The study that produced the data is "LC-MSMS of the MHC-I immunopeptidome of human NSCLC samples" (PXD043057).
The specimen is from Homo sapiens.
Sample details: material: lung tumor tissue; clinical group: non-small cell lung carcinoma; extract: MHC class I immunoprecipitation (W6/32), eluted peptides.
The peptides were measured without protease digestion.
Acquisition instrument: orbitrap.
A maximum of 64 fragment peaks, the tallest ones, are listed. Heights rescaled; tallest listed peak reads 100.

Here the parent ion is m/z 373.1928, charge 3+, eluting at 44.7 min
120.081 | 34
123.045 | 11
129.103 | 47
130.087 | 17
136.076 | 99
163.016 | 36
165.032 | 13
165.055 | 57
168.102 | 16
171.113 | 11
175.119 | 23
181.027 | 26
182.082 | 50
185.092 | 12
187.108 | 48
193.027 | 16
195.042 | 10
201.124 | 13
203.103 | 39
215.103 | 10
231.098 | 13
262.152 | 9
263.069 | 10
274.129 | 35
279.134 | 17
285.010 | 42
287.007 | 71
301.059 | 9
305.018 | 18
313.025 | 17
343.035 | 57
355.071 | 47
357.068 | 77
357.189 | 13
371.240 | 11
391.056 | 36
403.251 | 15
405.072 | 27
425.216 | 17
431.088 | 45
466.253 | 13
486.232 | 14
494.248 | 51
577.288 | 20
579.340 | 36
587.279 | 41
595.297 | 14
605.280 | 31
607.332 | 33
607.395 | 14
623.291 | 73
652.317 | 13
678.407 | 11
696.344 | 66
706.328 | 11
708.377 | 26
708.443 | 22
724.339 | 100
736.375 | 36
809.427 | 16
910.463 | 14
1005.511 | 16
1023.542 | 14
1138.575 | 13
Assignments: 182.082 y1 | 231.098 b2 | 587.279 b5 | 724.339 b6 | 706.328 b6-H2O | 203.103 a2 | 696.344 a6 | 136.076 immonium Y
Best match: TEAERHLVY [99%]
Modifications: none
Chemical formula: C49H76N14O16
Calculated mass: 1116.5564 Da
Precursor mass error: +0.2 ppm
Share of listed intensity explained: 22%
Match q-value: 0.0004